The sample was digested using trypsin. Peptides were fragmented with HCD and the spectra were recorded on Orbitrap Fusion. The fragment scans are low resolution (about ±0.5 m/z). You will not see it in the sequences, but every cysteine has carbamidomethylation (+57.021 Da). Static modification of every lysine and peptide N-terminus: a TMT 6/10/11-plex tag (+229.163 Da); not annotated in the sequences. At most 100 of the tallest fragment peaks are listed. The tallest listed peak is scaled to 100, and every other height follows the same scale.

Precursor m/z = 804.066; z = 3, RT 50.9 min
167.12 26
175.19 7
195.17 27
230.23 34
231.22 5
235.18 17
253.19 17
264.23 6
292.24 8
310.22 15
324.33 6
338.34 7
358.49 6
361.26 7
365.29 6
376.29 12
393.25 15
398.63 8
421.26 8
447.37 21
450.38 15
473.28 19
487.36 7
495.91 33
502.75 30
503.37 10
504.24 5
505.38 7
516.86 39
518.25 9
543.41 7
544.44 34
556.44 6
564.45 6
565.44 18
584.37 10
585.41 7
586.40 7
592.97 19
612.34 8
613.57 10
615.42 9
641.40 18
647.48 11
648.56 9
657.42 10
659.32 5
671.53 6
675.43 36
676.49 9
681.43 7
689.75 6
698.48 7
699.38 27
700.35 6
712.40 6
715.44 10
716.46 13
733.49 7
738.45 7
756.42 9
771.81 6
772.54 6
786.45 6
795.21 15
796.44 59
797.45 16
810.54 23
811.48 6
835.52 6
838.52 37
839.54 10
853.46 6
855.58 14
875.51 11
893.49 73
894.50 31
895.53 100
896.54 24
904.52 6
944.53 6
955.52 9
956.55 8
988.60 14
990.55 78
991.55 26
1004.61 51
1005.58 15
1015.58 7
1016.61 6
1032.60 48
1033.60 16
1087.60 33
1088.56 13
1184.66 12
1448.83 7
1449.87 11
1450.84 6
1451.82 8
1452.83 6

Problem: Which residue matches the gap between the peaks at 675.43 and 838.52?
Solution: The match is tyrosine (Y): gap 163.09, residue mass 163.06.

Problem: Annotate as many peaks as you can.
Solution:
y2 +PH 253.19
y3 +G 310.22
y4 +Y 473.28
y6 +PE 699.38
y7 +P 796.44
y8 +P 893.49
y8++ 447.37
y9 +P 990.55
y9++ 495.91
y10 +P 1087.60
y10++ 544.44
y11 +P 1184.66
y11++ 592.97
y12++ +P 641.40
b1 +Y 393.25
b2 +G 450.38
b4 +PQ 675.43
b5 +Y 838.52
b6 +G 895.53
b7 +H 1032.60
b7++ 516.86
b8++ +P 565.44
y2-H2O 235.18
y3-H2O 292.24
y8-H2O 875.51
b4-H2O 657.42
b7-NH3 1015.58
a1 365.29
a4 647.48
a5 810.54
a7 1004.61
b4 iso1 676.49
y6 iso1 700.35
y7 iso1 797.45
b5 iso1 839.54
y8 iso1 894.50
b6 iso1 896.54
y9 iso1 991.55
b7 iso1 1033.60
y10 iso1 1088.56

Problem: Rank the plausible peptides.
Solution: YGPQYGHPPPPPPPPEYGPH
P(correct): 99%

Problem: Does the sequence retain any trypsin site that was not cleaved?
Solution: There are none.

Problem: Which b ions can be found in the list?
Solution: b1, b2, b4, b5, b6, b7 and b8.

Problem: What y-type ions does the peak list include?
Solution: y2, y3, y4, y6, y7, y8, y9, y10, y11 and y12.

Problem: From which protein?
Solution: Heterogeneous nuclear ribonucleoprotein L (HNRNPL, P14866), residues 359 to 378.